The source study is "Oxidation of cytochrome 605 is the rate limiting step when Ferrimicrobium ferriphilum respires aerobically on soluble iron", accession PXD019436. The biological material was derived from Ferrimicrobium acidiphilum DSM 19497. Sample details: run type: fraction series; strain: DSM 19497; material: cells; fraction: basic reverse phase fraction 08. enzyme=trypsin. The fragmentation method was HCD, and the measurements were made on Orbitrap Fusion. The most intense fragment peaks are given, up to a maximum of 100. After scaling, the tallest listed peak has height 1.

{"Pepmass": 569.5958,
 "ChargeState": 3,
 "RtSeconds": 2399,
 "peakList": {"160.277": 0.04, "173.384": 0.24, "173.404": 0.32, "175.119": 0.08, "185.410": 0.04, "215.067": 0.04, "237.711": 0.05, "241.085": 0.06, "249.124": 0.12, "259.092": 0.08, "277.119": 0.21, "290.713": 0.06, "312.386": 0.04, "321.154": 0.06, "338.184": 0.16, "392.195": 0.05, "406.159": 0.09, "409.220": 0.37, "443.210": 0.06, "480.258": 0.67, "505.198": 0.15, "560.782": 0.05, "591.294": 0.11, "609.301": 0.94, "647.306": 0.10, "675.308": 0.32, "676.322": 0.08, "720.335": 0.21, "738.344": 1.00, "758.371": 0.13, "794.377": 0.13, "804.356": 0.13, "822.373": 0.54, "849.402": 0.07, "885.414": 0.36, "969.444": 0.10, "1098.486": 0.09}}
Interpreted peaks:
y1 +R 175.119
y2 +Y 338.184
y3 +A 409.220
y4 +A 480.258
y5 +E 609.301
y6 +E 738.344
y7 +F 885.414
y7 2+ 443.210
b4 505.198
b6 +LG 675.308
b7 +F 822.373
b8 +F 969.444
b9 +E 1098.486
y2-NH3 321.154
y3-NH3 392.195
y5-H2O 591.294
y6-H2O 720.335
b7-CH4SO 758.371
b7-H2O 804.356
a6 647.306
a7 794.377
internal FE-CO 249.124
internal EE 259.092
internal FE 277.119
internal FEE 406.159
Putative peptide: LM(ox)DELGFFEEAAYR, very strong
PTMs: oxidation on M2; Molecular formula: C77H111N17O25S; Monoisotopic mass: 1705.7658 Da; Bond coverage: 9 of 13; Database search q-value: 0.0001; Source protein: DUF885 domain-containing protein (FEAC_05090, A0A0D8FX93); Position in protein: 417-430; Stretches of unproven order: L1-E4, L5-G6